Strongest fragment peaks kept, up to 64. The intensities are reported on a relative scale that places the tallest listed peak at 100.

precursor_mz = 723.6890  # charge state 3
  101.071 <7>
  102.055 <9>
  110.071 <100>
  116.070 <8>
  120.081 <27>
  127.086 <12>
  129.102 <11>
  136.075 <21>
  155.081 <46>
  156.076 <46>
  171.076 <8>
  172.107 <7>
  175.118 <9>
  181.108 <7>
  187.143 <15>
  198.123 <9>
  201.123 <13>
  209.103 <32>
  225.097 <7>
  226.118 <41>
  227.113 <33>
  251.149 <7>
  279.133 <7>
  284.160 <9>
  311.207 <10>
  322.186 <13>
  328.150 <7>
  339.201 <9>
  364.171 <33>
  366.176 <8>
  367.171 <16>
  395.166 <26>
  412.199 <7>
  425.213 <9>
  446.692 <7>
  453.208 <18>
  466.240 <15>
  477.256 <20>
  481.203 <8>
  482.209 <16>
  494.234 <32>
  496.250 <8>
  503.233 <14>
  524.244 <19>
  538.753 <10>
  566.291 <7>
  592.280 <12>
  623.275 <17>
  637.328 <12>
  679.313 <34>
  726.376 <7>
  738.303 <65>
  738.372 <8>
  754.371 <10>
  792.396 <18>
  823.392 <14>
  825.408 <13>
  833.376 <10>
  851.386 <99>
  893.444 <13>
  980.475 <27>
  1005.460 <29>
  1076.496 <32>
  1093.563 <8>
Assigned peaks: 156.076 y_1, 227.113 y_2, 364.171 y_3, 477.256 y_4, 592.280 y_5, 679.313 y_6, 792.396 y_7, 893.444 y_8, 980.475 y_9, 1093.563 y_10, 395.166 b_4, 494.234 b_5, 623.275 b_6, 738.303 b_7, 851.386 b_8, 1005.460 b_10, 503.233 b_10++, 1076.496 b_11, 538.753 b_11++, 209.103 y_2-H2O, 833.376 b_8-H2O, 367.171 a_4, 466.240 a_5, 823.392 a_8, 127.086 int(PG-CO), 155.081 int(PG), 201.123 int(LS), 226.118 int(PGA), 251.149 int(LH), 322.186 int(LHA), 339.201 int(LPGA), 366.176 int(HVE), 453.208 int(SDLH), 481.203 int(DHVE), 102.055 Imm-E, 110.071 Imm-H
Suggested sequence: AADHVEDLPGALSTLSDLHAH
Conf.: almost certain
Not ruled out: n/a
Modifications: none | Precursor mass error: -2.1 ppm | Matched intensity: 76% | Cleavages seen: 16 of 20 | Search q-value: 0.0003 | Observed mass: 2168.045 Da | Residues whose order the peaks leave open: A1-H4, P9-G10

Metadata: The sample was sourced from Rattus norvegicus. The sample: method: nanoLC-MS/MS, data-dependent acquisition, label-free. Proteins were digested with trypsin.